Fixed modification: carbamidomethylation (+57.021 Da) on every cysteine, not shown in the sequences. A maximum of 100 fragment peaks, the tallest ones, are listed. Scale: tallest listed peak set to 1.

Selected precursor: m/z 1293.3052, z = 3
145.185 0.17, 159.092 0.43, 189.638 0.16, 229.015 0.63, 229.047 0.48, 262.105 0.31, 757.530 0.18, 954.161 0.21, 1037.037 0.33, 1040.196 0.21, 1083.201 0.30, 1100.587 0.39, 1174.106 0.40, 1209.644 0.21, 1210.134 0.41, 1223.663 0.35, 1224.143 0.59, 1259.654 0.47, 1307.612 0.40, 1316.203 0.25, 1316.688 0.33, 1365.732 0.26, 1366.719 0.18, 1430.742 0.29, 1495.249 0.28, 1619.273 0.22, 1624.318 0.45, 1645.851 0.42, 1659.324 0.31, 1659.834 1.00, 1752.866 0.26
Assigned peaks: W immonium 159.092, y2 262.105, b19^2 1100.587, b20^2 1174.106, b21^2 1223.663, b23^2 1316.203, b24^2 1365.732, b29^2 1659.324, b29^2 13C 1659.834
Putative peptide: KQLAAARGQRLEESLEYQQFVANVEEEEAWINE (low, 60%); none of these (low, 40%)
Neutral mass: 3876.894 Da

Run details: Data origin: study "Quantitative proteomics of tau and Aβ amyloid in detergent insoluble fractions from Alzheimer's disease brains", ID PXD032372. The sample under study is from Homo sapiens. Recorded for this sample: material: frontal cortex; clinical group: Alzheimer's disease. Proteins were cut into peptides with Lys-N. Which instrument and fragmentation? Orbitrap Eclipse and HCD.